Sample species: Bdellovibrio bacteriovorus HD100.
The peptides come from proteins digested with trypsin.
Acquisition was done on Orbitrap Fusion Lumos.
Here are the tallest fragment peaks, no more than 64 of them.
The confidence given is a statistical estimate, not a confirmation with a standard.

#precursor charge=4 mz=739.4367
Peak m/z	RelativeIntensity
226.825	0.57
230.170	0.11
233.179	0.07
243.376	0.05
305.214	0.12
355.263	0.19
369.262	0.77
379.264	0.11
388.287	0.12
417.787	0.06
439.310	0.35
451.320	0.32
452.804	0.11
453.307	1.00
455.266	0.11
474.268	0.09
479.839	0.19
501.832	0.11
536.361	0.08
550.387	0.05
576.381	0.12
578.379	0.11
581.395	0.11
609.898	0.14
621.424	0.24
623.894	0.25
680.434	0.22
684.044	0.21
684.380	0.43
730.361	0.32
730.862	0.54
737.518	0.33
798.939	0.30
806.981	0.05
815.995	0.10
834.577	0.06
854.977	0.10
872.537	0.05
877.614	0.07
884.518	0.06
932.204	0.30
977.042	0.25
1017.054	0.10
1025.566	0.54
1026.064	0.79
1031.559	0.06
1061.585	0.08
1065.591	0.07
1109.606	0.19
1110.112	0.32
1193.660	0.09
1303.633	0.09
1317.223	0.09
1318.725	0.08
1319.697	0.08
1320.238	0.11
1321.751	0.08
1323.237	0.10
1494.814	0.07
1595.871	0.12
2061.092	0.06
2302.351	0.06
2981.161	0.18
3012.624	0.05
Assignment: [TMTpro]-K[TMTpro]PAPPFITSTLQQESNRK[TMTpro] - secure, 99%
Mods: a TMTpro tag on the N-terminus, a TMTpro tag on K1 and a TMTpro tag on K18; Chemical formula: C114[13C]21H223N29[15N]6O37; Monoisotopic mass: 2953.7171 Da; Error: +0.2 ppm; Explained intensity: 55%; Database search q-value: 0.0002
Labelled peaks: 305.214 [tag ion] | 369.262 [b1 2+] | 417.787 [b2 2+] | 451.320 [y1] | 453.307 [b3 2+] | 455.266 [internal PPFI] | 501.832 [b4 2+] | 623.894 [b6 2+] | 680.434 [b7 2+] | 684.044 [y15 3+] | 684.380 [y15 3+ isotope] | 737.518 [b1] | 815.995 [b10-H2O 2+] | 834.577 [b2] | 854.977 [y12 2+] | 872.537 [b11-H2O 2+] | 877.614 [a3] | 977.042 [y14 2+] | 1017.054 [y15-NH3 2+] | 1025.566 [y15 2+] | 1026.064 [y15 2+ isotope] | 1065.591 [y6] | 1109.606 [y17 2+] | 1110.112 [y17 2+ isotope] | 1193.660 [y7] | 1494.814 [y10] | 1595.871 [y11]